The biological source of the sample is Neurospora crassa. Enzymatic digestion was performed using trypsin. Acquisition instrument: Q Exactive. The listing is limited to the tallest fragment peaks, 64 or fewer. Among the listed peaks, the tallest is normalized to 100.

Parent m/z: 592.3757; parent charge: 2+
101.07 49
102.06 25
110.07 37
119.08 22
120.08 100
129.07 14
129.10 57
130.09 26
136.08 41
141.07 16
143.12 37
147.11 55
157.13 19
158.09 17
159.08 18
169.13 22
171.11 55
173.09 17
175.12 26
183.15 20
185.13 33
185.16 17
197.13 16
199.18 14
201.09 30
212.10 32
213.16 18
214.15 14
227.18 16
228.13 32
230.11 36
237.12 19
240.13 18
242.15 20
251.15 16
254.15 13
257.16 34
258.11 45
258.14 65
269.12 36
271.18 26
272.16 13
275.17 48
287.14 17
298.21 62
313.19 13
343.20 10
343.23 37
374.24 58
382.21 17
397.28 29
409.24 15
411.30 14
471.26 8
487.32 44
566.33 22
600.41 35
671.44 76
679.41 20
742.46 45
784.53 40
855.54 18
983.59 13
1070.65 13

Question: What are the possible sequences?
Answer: IGTQLALLVQK
Posterior probability: 99%
Next best: n/a

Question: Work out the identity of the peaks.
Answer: 147.11: y1, 275.17: y2, 374.24: y3, 487.32: y4, 600.41: y5, 671.44: y6, 784.53: y7, 1070.65: y10, 171.11: b2, 272.16: b3, 129.10: y1-H2O, 130.09: y1-NH3, 257.16: y2-H2O, 258.14: y2-NH3, 254.15: b3-H2O, 382.21: b4-H2O, 566.33: b6-H2O, 679.41: b7-H2O, 143.12: a2, 269.12: int. GTQ-H2O, 287.14: int. GTQ, 298.21: int. LAL, 313.19: int. QLA, 343.20: int. TQL, 397.28: int. ALLV, 411.30: int. LALL, 101.07: Imm-Q